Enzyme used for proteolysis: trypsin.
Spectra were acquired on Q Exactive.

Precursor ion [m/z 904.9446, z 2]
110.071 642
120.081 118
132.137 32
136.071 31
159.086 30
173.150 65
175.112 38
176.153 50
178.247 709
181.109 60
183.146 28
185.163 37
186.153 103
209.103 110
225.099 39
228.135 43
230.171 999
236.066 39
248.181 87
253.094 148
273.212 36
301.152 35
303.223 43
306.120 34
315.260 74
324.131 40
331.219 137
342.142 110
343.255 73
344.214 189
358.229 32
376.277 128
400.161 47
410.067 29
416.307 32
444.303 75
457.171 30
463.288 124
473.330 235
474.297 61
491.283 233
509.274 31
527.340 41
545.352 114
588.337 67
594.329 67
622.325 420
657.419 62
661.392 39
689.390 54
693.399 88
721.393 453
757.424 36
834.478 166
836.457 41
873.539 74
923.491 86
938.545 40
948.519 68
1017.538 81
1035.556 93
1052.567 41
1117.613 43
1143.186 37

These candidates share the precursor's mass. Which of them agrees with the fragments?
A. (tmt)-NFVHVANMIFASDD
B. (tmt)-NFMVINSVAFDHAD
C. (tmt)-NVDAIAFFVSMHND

Chosen: B ((tmt)-NFMVINSVAFDHAD). b and y ion matches: 2 for A, 9 for B and 1 for C.

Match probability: 0.99
Peak labels: {"342.14": "y3 +HAD", "457.17": "y4 +D", "344.21": "b1 +(tmt)-N", "491.28": "b2 +F", "622.33": "b3 +M", "721.39": "b4 +V", "834.48": "b5 +I", "948.52": "b6 +N", "1035.56": "b7 +S", "324.13": "y3-18", "1017.54": "b7-18", "463.29": "a2", "594.33": "a3", "693.40": "a4", "301.15": "NSV internal", "400.16": "FDH internal", "110.07": "H immonium", "120.08": "F immonium", "230.17": "tag ion"}